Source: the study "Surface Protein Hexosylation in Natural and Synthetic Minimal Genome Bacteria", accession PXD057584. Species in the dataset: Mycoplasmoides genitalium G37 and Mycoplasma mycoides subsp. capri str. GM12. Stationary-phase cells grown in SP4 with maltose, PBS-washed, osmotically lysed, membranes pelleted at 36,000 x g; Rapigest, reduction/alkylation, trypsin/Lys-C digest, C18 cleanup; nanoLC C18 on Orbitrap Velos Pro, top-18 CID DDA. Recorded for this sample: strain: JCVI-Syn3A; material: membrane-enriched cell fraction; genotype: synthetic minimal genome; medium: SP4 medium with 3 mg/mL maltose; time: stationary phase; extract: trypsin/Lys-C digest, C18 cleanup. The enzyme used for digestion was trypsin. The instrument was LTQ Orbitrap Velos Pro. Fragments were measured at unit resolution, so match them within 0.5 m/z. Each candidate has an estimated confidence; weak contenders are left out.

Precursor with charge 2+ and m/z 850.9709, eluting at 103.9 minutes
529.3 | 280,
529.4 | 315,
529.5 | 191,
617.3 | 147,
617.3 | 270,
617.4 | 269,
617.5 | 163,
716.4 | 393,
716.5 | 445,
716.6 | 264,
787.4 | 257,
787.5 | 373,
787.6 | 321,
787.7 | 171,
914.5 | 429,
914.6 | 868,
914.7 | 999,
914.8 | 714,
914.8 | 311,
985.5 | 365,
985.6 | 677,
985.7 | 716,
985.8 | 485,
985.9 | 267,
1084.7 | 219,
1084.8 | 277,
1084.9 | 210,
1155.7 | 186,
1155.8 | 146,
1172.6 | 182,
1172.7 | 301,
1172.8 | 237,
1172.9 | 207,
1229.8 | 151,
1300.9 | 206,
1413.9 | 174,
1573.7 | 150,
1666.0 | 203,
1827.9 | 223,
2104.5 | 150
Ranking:
- [+57.0215]-LLDFAVAGDNVGALLR	0.65
- LLD[+57.0215]FAVAGDNVGALLR	0.05
Too few site-determining ions to place the modification firmly.
Labelled peaks (best match):
914.7  y9
985.7  y10
716.5  b6
787.5  b7
529.4  y5
1172.7  b11
1084.8  y11
617.3  b5
1300.9  b13
1413.9  b14
1229.8  b12
1155.8  y12